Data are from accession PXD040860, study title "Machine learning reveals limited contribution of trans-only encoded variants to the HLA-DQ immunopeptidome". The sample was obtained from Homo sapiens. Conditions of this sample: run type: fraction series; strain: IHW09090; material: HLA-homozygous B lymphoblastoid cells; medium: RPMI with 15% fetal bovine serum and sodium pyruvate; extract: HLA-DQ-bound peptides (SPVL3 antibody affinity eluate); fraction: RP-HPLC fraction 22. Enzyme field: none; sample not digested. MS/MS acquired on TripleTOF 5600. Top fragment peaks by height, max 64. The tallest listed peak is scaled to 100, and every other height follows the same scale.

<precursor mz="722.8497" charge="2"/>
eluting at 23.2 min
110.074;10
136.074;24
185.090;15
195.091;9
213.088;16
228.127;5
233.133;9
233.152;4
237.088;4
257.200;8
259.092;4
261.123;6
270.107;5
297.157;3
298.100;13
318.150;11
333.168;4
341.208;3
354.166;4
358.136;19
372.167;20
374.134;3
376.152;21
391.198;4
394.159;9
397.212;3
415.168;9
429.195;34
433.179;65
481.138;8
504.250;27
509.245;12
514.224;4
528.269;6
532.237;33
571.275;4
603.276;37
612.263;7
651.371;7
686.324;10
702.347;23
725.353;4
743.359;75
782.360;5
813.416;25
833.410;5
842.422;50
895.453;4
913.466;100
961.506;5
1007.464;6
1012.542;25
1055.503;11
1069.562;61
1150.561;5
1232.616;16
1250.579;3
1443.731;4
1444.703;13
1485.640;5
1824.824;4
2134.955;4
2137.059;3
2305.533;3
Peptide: DPYGVAVGGTVGHCL
Probability correct: 99%
Modified residues: none
Backbone bonds with an ion: 10 of 14
Source protein: Putative divalent cation/proton antiporter TMEM165 (TMEM165, Q9HC07)
Neutral mass: 1443.685 Da
Residues the ladder does not order: D1-P2, G9-T10, H13-L15
What each peak is: 913.466 -> y10+ | 743.359 -> y8+ | 433.179 -> b4+ | 1069.562 -> y12+ | 842.422 -> y9+ | 603.276 -> b6+ | 429.195 -> y4+ | 532.237 -> b5+ | 504.250 -> a5+ | 1012.542 -> y11+ | 136.074 -> Y immonium | 702.347 -> b7+ | 376.152 -> b3+ | 372.167 -> y3+ | 358.136 -> b3-H2O+ | 213.088 -> b2+ | 1232.616 -> y13+ | 185.090 -> a2+ | 298.100 -> internal GHC | 1444.703 -> prec+ | 1055.503 -> b12-H2O+ | 110.074 -> H immonium | 686.324 -> y7+ | 415.168 -> b4-H2O+ | 528.269 -> y5+ | 261.123 -> internal PY | 514.224 -> b5-H2O+ | 391.198 -> internal YGVA | 725.353 -> y8-H2O+ | 895.453 -> y10-H2O+